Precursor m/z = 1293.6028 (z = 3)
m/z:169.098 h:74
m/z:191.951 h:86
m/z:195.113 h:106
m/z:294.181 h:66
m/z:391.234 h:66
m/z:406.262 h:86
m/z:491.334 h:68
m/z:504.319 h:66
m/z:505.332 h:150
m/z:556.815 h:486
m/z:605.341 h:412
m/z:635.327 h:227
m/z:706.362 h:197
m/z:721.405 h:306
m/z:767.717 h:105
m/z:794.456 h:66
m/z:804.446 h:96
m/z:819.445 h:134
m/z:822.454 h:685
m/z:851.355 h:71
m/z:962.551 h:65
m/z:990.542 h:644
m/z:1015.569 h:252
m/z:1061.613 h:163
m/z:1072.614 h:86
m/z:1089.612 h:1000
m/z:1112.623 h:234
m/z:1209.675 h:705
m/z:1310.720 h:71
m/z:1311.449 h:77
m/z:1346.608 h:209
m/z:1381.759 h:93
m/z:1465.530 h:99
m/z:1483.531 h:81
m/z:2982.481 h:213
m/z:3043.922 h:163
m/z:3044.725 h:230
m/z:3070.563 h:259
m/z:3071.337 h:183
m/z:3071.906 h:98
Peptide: (tmtpro)-TVSETPAVPPVS(ph)EDEDDDDDATPPPVIAPRPEH
P(correct): 90%
PTMs: a TMTpro tag on the N-terminus and phosphorylation on S12; Precursor error: +3.1 ppm; Cleavages seen: 14 of 32; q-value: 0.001; Precursor neutral mass: 3877.787 Da; Termini: one end was not made by the enzyme
Ions assigned:
ion	m/z
b8	1089.61
y11	1209.68
b5	822.45
b7	990.54
y10(2+)	556.82
y11(2+)	605.34
b4	721.41
y9	1015.57
y10	1112.62
y5	635.33
y25-H3PO4(2+)	1346.61
y6	706.36
a8	1061.61
b2	505.33
y7	819.45
internal PP	195.11
b5-H2O	804.45
y13	1381.76
b1	406.26
internal PA	169.10
y12	1310.72
internal PPPV	391.23
internal PPPVI	504.32
internal VPP	294.18
a5	794.46
a7	962.55

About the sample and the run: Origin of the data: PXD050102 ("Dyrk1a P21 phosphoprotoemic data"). The sample under study is from Mus musculus. Sample details: material: whole brain; time: postnatal day 21; extract: phosphopeptide immunoaffinity enrichment. Proteolytic enzyme: trypsin. Acquisition details: instrument Orbitrap Fusion, fragmentation HCD.